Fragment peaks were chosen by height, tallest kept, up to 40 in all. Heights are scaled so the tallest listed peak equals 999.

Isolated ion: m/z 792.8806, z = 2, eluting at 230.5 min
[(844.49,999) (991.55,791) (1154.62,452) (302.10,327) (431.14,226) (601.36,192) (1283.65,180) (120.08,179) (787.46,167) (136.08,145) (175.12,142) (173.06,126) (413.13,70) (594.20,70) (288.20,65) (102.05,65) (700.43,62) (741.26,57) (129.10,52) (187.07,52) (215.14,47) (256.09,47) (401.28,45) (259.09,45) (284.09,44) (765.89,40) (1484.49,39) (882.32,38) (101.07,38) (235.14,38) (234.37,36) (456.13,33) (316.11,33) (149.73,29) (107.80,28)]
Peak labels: y1 = 175.12, y2 = 288.20, y3 = 401.28, y5 = 601.36, y6 = 700.43, y7 = 787.46, y8 = 844.49, y9 = 991.55, y10 = 1154.62, y11 = 1283.65, b2 = 173.06, b3 = 302.10, b4 = 431.14, b5 = 594.20, b6 = 741.26, b3-H2O = 284.09, b4-H2O = 413.13, GE internal = 187.07, EE internal = 259.09, GEE internal = 316.11, Imm-E = 102.05, Imm-F = 120.08, Imm-Y = 136.08
ID: N[Deamidated]GEEYFGSVAEIIR
Conf.: 99%
Modifications: deamidation on N1
Theoretical neutral mass: 1583.7468 Da
Precursor mass error: -0.1 ppm
Protein: B-cell linker protein (BLNK, Q8WV28)
Organism: Homo sapiens
Precursor neutral mass: 1583.747 Da
Residues whose order the peaks leave open: N1-G2, A10-E11

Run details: Sample organism: Homo sapiens. The sample: fraction: 05. The peptides result from digestion with trypsin. The spectra were recorded with HCD fragmentation.